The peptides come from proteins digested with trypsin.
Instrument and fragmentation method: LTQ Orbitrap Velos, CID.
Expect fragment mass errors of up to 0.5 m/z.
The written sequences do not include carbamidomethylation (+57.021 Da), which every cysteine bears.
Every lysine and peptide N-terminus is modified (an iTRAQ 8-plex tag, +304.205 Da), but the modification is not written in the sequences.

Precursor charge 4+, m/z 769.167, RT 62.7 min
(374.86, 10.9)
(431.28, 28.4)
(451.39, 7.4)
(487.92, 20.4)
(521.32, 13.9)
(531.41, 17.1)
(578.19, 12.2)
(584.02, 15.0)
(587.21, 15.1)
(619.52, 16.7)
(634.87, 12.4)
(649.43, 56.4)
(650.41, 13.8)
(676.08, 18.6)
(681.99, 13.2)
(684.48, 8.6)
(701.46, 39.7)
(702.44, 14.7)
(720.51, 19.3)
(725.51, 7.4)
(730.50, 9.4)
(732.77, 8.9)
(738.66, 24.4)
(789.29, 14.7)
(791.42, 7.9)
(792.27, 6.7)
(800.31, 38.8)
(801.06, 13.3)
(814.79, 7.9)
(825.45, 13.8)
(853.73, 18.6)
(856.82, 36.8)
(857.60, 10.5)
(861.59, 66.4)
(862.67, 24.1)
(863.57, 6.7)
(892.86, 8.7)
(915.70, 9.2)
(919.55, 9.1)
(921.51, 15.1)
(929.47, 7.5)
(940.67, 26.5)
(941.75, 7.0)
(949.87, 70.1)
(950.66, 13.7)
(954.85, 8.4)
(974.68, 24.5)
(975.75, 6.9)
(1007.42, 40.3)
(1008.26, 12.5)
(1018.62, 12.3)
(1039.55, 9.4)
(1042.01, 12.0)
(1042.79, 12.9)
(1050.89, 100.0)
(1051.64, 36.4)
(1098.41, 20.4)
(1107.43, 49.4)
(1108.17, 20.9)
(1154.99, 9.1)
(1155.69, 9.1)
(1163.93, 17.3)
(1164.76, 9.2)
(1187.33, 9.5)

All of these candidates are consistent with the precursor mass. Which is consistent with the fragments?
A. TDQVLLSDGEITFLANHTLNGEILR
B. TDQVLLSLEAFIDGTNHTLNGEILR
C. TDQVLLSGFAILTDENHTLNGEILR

Answer: A (TDQVLLSDGEITFLANHTLNGEILR). Matched b and y ions per candidate: 21 for A, 17 for B and 15 for C.

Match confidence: 99%
Marked peaks: 701.46 -> y_6; 915.70 -> y_8 +TL; 584.02 -> y_10 2+ +NH; 619.52 -> y_11 2+ +A; 676.08 -> y_12 2+ +L; 451.39 -> y_12 3+; 800.31 -> y_14 2+ +TF; 856.82 -> y_15 2+ +I; 949.87 -> y_17 2+ +GE; 1007.42 -> y_18 2+ +D; 1050.89 -> y_19 2+ +S; 1107.43 -> y_20 2+ +L; 1163.93 -> y_21 2+ +L; 521.32 -> b_2 +TD; 649.43 -> b_3 +Q; 861.59 -> b_5 +VL; 974.68 -> b_6 +L; 789.29 -> b_12 2+; 954.85 -> b_15 2+ +FLA; 1187.33 -> b_19 2+; 684.48 -> y_6-NH3; 730.50 -> b_4-H2O; 853.73 -> b_13-H2O 2+; 720.51 -> a_4; 738.66 -> y_20 3+ or b_11 2+; 650.41 -> b_3 iso1; 702.44 -> y_6 iso1; 975.75 -> b_6 iso1